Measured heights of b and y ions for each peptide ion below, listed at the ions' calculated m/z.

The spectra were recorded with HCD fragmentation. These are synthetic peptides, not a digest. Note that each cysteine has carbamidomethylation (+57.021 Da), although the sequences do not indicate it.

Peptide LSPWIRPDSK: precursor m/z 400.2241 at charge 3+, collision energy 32
234.145  100 y2+, 901.489  87 y7+, 715.410  71 y6+, 147.113  57 y1+, 201.123  50 b2+,
499.775  46 y8++, 451.248  34 y7++, 602.326  24 y5+, 358.208  13 y6++, 446.225  12 y4+,
543.291  10 y9++

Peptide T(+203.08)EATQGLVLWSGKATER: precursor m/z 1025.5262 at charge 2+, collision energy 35
1047.558  100 y9+, 934.474  84 y8+, 1316.732  68 y12+, 1146.627  67 y10+, 748.395  47 y7+,
1444.791  22 y13+, 661.363  20 y6+, 1259.711  18 y11+, 175.119  7 y1+, 405.209  5 y3+,
476.246  5 y4+, 808.941  5 y15++

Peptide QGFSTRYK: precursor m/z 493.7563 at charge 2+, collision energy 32
654.357  100 y5+, 420.704  78 b7++, 801.425  59 y6+, 858.447  46 y7+, 567.325  44 y4+,
327.682  25 y5++, 147.113  20 y1+, 466.277  19 y3+, 401.216  18 y6++, 186.087  16 b2+,
310.176  14 y2+, 429.727  11 y7++, 333.156  10 b3+, 840.400  6 b7+, 339.172  5 b6++,
677.337  3 b6+

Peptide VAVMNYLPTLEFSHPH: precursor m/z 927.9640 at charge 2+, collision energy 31
1064.516  100 y9+, 270.181  29 b3+, 1177.600  27 y10+, 171.113  26 b2+, 253.130  24 y2+,
156.077  19 y1+, 678.328  14 b6+, 1340.663  12 y11+, 477.220  11 y4+, 1454.706  10 y12+,
624.289  9 y5+, 390.188  7 y3+, 753.331  7 y6+, 515.265  5 b5+, 967.463  5 y8+,
1585.747  4 y13+, 401.222  3 b4+, 532.762  3 y9++, 589.304  3 y10++, 791.412  3 b7+

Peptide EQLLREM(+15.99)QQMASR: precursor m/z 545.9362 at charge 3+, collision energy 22
576.766  100 y9++, 689.850  86 y11++, 633.308  75 y10++, 464.229  45 y4+, 333.188  27 y3+,
592.287  27 y5+, 258.108  14 b2+, 720.346  9 y6+, 434.194  7 y7++, 498.716  7 y8++,
522.761  7 b8++, 262.151  5 y2+, 360.677  5 y6++, 586.790  5 b9++, 175.119  2 y1+,
296.647  2 y5++, 371.193  2 b3+, 753.879  2 y12++

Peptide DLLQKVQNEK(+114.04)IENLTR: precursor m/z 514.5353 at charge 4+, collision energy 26
609.674  100 y14+++, 229.118  27 b2+, 571.980  21 y13+++, 793.436  21 y12++, 632.336  20 y5+,
745.420  13 y6+, 503.294  11 y4+, 615.826  8 y9++, 494.283  6 y7++, 529.293  6 y12+++,
729.389  6 y11++, 276.167  5 y2+, 389.251  4 y3+, 558.804  4 y8++, 342.202  3 b3+,
679.855  3 y10++, 857.466  3 y13++, 175.119  2 y1+, 470.261  2 b4+